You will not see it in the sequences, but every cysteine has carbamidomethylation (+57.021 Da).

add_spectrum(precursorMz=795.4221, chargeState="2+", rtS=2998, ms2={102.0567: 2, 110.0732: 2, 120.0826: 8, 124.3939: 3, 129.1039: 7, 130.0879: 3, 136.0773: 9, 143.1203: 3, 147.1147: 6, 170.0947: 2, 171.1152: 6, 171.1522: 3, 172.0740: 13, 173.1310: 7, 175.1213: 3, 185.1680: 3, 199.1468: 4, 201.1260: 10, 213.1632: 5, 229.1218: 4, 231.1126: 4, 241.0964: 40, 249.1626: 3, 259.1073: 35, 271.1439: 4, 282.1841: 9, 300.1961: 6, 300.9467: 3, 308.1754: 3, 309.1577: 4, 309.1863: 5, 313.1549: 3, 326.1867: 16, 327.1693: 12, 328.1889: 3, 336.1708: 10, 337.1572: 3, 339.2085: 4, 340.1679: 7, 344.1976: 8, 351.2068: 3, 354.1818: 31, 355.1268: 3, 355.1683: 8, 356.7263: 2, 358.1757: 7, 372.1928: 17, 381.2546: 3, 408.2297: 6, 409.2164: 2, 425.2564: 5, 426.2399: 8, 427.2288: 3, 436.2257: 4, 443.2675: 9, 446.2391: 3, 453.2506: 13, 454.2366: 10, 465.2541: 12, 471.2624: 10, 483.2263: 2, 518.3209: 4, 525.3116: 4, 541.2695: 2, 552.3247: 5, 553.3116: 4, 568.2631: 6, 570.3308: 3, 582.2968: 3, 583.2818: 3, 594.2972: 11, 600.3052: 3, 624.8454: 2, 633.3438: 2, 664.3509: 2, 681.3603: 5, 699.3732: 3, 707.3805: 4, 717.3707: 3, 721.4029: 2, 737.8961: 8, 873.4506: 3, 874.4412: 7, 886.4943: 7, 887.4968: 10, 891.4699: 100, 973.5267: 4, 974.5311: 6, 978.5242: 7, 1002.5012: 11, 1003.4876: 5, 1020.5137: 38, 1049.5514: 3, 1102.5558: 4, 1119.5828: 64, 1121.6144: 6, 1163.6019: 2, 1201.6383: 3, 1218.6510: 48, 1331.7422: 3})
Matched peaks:
mz,ion
102.0567,imm E
120.0826,imm F
129.1039,y_1-H2O
130.0879,y_1-NH3
147.1147,y_1
171.1522,int VV-CO
172.0740,b_2
173.1310,int SI-CO
185.1680,int IV-CO
199.1468,int VV
201.1260,int SI
213.1632,int IV
229.1218,int VE
231.1126,a_3
241.0964,b_3-H2O
259.1073,b_3
282.1841,int SIV-H2O
300.1961,int SIV
328.1889,int VVE
344.1976,a_4
351.2068,y_3
354.1818,b_4-H2O
355.1683,b_4-NH3
372.1928,b_4
443.2675,a_5
446.2391,y_8 2+
453.2506,b_5-H2O
454.2366,b_5-NH3
465.2541,y_4
471.2624,b_5
541.2695,int PSIEN
552.3247,b_6-H2O
553.3116,b_6-NH3
570.3308,b_6
594.2972,y_5
681.3603,b_7-H2O
699.3732,b_7
707.3805,y_6
873.4506,y_8-H2O
874.4412,y_8-NH3
891.4699,y_8
1002.5012,y_9-H2O
1003.4876,y_9-NH3
1020.5137,y_9
1102.5558,y_10-NH3
1119.5828,y_10
1201.6383,y_11-NH3
1218.6510,y_11
1331.7422,y_12
ID: GNSIVVEPSIENGFK
Confidence in the match: 0.99
Formula: C70H112N18O24 | Theoretical neutral mass: 1588.8097 Da | Share of listed intensity explained: 72% | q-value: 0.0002 | From protein: Choloylglycine hydrolase family protein (RAK27_09090, A0AAW9K201) | Protein positions: 146-160 | Protein's organism: Carnobacterium maltaromaticum

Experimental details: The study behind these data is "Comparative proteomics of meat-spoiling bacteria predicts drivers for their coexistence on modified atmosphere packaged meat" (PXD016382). Enzyme used for proteolysis: trypsin. Mass spectrometer Q Exactive HF-X, fragmentation HCD.